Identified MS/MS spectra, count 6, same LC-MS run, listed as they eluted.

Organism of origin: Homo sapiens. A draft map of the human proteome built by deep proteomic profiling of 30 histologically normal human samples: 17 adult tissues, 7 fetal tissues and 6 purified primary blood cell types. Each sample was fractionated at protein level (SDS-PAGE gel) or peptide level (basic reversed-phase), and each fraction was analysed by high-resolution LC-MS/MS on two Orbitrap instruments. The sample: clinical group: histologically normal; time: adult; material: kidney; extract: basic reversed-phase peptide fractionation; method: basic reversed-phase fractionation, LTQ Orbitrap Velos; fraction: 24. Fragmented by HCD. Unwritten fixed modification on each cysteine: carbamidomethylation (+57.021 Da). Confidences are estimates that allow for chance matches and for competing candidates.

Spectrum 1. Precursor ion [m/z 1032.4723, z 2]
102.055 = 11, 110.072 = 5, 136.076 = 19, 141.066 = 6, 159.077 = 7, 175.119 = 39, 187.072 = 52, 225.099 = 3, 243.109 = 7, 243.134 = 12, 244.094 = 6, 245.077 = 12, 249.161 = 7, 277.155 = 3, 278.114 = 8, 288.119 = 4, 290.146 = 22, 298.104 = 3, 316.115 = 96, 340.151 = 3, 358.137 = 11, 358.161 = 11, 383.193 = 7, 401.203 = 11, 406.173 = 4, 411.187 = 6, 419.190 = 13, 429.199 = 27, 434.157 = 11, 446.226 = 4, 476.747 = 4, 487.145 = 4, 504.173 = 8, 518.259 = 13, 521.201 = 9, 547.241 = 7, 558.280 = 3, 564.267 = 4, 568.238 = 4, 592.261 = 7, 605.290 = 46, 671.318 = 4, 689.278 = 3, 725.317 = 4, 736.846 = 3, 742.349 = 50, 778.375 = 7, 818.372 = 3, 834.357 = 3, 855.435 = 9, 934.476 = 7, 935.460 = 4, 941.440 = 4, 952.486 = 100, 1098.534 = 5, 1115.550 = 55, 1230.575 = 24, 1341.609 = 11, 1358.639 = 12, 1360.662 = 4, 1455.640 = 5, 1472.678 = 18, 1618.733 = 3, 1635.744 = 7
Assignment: ADELYNQDYPIHSVEDR
Confidence: confident, 99%
Not ruled out: none
Fragment assignments: y8 952.486, b3 316.115, y9 1115.550, b2 187.072, y6 742.349, y5 605.290, y1 175.119, b4 429.199, y10 1230.575, y2 290.146, imm. Y 136.076, y12 1472.678, y4 518.259, y3 419.190, y11 1358.639, internal-DE 245.077, internal-EL 243.134, imm. E 102.055, a4 401.203, y11-NH3 1341.609, internal-DEL 358.161, internal-NQD 358.137, y7 855.435, internal-YNQD 521.201, internal-YN 278.114, internal-LY-CO 249.161, y8-H2O 934.476, y13 1635.744, internal-NQ 243.109, b5 592.261, a2 159.077, b4-H2O 411.187, internal-QD 244.094, imm. H 110.072, y12-NH3 1455.640, internal-YNQ 406.173, y8-NH3 935.460, y6-NH3 725.317, y8^2 476.747, a3 288.119, a5 564.267, internal-LY 277.155, y13^2 818.372, internal-DEL-H2O 340.151, b6-NH3 689.278, internal-HS 225.099, b3-H2O 298.104, y9^2 558.280, b7 834.357, y12^2 736.846

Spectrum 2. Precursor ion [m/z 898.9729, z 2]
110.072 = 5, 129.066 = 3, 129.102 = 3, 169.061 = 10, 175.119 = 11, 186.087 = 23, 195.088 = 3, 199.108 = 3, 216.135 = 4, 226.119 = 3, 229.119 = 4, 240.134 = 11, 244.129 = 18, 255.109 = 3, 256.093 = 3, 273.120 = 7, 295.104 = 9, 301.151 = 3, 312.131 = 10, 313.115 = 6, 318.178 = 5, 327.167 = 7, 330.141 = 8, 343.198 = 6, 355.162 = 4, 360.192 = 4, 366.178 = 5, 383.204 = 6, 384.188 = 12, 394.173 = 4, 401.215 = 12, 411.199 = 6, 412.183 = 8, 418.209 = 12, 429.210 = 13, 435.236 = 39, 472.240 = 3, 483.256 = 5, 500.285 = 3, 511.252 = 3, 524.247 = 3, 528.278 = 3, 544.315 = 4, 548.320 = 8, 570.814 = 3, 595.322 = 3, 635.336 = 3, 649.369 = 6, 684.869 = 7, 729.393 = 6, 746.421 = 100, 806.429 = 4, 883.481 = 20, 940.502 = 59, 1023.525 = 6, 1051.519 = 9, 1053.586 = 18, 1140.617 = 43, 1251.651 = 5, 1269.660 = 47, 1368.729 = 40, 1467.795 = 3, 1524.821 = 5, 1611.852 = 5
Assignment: GQSGVVESIGHPTLPYR
Confidence: confident, 99%
Not ruled out: none
Fragment assignments: y6 746.421, y8 940.502, y11 1269.660, y10 1140.617, y12 1368.729, y3 435.236, b2 186.087, y7 883.481, y9 1053.586, internal-SGV 244.129, b5 429.210, a5 401.215, y3-NH3 418.209, y1 175.119, b2-NH3 169.061, b4-H2O 312.131, b11 1051.519, b4 330.141, y4 548.320, b5-NH3 412.183, y12^2 684.869, b3 273.120, internal-SGVV 343.198, a11 1023.525, b4-NH3 313.115, b5-H2O 411.199, y6-NH3 729.393, y5 649.369, y11-H2O 1251.651, y15 1611.852, imm. H 110.072, y14 1524.821, y15^2 806.429, internal-VE 229.119, a6 500.285, y11^2 635.336, y13 1467.795, b3-NH3 256.093, y10^2 570.814, b6-NH3 511.252, internal-PT 199.108, b6 528.278, b3-H2O 255.109, internal-GH 195.088, internal-SGV-H2O 226.119

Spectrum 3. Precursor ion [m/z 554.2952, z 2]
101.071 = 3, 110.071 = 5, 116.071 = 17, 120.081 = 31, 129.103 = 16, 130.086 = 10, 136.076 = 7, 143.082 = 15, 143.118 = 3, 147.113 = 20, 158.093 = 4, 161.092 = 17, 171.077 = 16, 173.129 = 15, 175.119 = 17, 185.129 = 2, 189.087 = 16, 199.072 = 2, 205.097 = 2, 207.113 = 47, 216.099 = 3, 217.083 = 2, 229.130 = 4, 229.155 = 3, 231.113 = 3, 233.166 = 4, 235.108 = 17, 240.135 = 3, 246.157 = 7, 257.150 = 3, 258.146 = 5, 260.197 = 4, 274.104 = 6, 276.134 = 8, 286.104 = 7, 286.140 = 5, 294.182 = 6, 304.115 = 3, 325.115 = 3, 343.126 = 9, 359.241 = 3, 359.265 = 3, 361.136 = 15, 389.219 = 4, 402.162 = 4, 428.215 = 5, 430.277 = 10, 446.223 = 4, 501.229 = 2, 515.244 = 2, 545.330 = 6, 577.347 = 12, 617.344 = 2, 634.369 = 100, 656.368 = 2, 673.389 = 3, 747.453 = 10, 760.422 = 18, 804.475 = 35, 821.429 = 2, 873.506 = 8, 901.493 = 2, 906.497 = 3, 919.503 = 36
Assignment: STDGIGFAIAR
Confidence: confident, 99%
Not ruled out: none
Fragment assignments: y6 634.369, y9 919.503, y8 804.475, imm. F 120.081, a2 161.092, y1 175.119, b2-H2O 171.077, b2 189.087, b4 361.136, y5 577.347, y4 430.277, y7 747.453, b4-H2O 343.126, internal-GFA 276.134, b3-H2O 286.104, y2 246.157, internal-TDG 274.104, internal-DGI 286.140, y2-NH3 229.130, y1-NH3 158.093, internal-IGFA 389.219, b3 304.115, y3 359.241, internal-TD-H2O 199.072, internal-TD 217.083, y9-H2O 901.493, internal-AI 185.129, internal-GF 205.097, y6-NH3 617.344

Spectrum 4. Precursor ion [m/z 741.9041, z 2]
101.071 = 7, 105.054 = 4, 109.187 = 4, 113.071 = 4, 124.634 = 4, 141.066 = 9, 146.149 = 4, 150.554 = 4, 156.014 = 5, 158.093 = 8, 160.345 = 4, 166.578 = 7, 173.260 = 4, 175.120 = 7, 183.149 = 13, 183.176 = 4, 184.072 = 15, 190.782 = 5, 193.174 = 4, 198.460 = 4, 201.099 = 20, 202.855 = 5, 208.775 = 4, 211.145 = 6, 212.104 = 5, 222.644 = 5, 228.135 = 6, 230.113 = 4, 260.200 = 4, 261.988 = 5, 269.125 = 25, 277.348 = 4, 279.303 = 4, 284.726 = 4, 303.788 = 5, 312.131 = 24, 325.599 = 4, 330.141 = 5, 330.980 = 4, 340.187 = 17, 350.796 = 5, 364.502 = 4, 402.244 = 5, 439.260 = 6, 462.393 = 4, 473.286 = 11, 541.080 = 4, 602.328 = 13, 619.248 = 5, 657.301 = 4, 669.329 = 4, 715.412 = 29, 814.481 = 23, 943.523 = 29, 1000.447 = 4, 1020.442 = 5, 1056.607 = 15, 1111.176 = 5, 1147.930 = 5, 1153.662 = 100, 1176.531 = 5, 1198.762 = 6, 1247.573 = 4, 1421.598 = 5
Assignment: (carb)-GTQPLEVLEAVQR
Confidence: confident, 99%
Not ruled out: none
Fragment assignments: y10 1153.662, y8 943.523, y6 715.412, b3-H2O 312.131, y7 814.481, internal-PLE 340.187, b2-H2O 184.072, y9 1056.607, internal-PL-CO 183.149, y5 602.328, y4 473.286, y1-NH3 158.093, imm. Q 101.071, y1 175.120, internal-PLEV 439.260, internal-VQ 228.135, internal-PL 211.145, y3 402.244, internal-TQ-H2O 212.104, b3 330.141, internal-TQ 230.113, b6 669.329

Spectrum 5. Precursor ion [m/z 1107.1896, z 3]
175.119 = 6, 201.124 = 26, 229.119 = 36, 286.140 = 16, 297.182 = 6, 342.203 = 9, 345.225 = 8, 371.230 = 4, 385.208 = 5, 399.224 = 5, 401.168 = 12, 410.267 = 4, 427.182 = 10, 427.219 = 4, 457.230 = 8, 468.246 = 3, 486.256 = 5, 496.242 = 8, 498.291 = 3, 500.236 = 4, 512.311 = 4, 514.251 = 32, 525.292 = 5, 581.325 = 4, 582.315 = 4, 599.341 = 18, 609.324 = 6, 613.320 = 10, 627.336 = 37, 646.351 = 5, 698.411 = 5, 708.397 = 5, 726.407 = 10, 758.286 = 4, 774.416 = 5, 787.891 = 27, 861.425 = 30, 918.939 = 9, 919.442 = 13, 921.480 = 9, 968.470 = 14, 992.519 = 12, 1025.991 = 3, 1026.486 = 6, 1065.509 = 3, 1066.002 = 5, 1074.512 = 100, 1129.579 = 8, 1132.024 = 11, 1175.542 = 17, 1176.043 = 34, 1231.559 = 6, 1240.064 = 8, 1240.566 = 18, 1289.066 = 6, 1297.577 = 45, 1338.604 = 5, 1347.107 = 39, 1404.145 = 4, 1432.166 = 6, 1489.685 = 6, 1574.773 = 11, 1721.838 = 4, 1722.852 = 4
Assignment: DLLDGLVDESDPDVDFPNSFHAFQTAEGIR
Confidence: confident, 99%
Not ruled out: none
Fragment assignments: y19^2 1074.512, y23^2 1297.577, y24^2 1347.107, b6 627.336, b2 229.119, y21^2 iso1 1176.043, b5 514.251, y15^2 861.425, y14^2 787.891, a2 201.124, y22^2 iso1 1240.566, a6 599.341, y21^2 1175.542, internal-LDG 286.140, y17^2 968.470, y16^2 iso1 919.442, y9 992.519, y14 1574.773, y20^2 1132.024, b7 726.407, internal-DPDV 427.182, y8 921.480, y16^2 918.939, b3 342.203, b5-H2O 496.242, b4 457.230, y22^2 1240.064, y10 1129.579, y3 345.225, y27^2 1489.685, y1 175.119, y22-NH3^2 1231.559, b6-H2O 609.324, y26^2 1432.166, y23-NH3^2 1289.066, y18^2 iso1 1026.486, y7 774.416, a7 698.411, internal-LLDG 399.224, y24-NH3^2 1338.604, y19-NH3^2 1066.002, b7-H2O 708.397, a5 486.256, internal-DGLV 385.208, y6 646.351, y15 iso1 1722.852, y15 1721.838, y19-H2O^2 1065.509, y18^2 1025.991

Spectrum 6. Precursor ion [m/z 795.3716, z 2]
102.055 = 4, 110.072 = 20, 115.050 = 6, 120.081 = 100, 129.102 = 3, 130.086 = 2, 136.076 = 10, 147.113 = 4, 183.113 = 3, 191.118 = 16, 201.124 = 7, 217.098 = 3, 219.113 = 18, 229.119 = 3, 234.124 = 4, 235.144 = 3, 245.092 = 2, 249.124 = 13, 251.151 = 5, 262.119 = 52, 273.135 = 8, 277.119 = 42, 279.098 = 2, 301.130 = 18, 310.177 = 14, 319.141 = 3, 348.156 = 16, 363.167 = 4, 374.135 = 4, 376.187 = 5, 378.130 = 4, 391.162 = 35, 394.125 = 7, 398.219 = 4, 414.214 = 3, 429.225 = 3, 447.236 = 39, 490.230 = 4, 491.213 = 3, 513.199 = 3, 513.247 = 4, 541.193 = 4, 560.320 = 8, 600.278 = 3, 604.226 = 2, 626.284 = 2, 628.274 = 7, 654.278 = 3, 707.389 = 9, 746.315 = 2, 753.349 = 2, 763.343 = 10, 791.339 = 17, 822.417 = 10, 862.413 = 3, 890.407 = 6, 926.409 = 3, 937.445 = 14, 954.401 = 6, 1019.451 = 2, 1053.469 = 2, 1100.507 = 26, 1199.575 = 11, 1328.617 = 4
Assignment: (carb)-AFEVYDDFLHYK
Confidence: confident, 99%
Not ruled out: none
Fragment assignments: imm. F 120.081, b2 262.119, internal-FE 277.119, y3 447.236, b3 391.162, y8 1100.507, imm. H 110.072, internal-HY 301.130, y7 937.445, y2 310.177, internal-FE-CO 249.124, y9 1199.575, imm. Y 136.076, y6 822.417, y5 707.389, internal-HY-CO 273.135, y4 560.320, internal-EV-CO 201.124, internal-YDD 394.125, b1 115.050, internal-FEV 376.187, internal-LH 251.151, b4 490.230, internal-FLH 398.219, a2 234.124, internal-DDF 378.130, y1 147.113, internal-YDDF 541.193, a3 363.167, internal-DFLH 513.247, imm. E 102.055, y10 1328.617, y3-H2O 429.225, internal-LHY 414.214, internal-EV 229.119, internal-DDFL 491.213, y1-H2O 129.102, y1-NH3 130.086, internal-YD 279.098